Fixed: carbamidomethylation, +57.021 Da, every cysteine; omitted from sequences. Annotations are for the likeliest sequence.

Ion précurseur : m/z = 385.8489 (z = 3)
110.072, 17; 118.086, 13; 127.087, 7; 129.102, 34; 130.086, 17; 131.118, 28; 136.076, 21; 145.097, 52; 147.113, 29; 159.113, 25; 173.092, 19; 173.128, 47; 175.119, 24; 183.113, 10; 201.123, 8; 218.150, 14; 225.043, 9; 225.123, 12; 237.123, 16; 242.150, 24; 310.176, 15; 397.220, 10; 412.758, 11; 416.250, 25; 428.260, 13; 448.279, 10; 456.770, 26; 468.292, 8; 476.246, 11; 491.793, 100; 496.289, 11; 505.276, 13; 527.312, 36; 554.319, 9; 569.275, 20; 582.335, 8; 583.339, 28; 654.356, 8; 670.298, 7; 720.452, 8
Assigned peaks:
* 147.113 = y1
* 310.176 = y2
* 129.102 = y1-18
* 130.086 = y1-17
* 237.123 = a2
* 110.072 = immonium H
* 136.076 = immonium Y
Suggested sequence: TYETHDVYK [0.90]
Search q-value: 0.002
Protein: Uncharacterized protein (A0A0F7SK18)
Protein positions: 210-218
Protein's organism: Phaffia rhodozyma
Precursor neutral mass: 1154.525 Da
Order taken from the database: T1-V7

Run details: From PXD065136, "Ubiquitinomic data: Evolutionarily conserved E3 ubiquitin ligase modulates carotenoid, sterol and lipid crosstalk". Sample from Phaffia rhodozyma. Conditions of this sample: strain: CBS 6938; genotype: wild type; material: cells; time: 12 h culture; extract: K-ε-GG ubiquitin remnant peptide enrichment. Protein digestion was performed with trypsin. Fragment spectra were generated by HCD and measured on Q Exactive HF-X.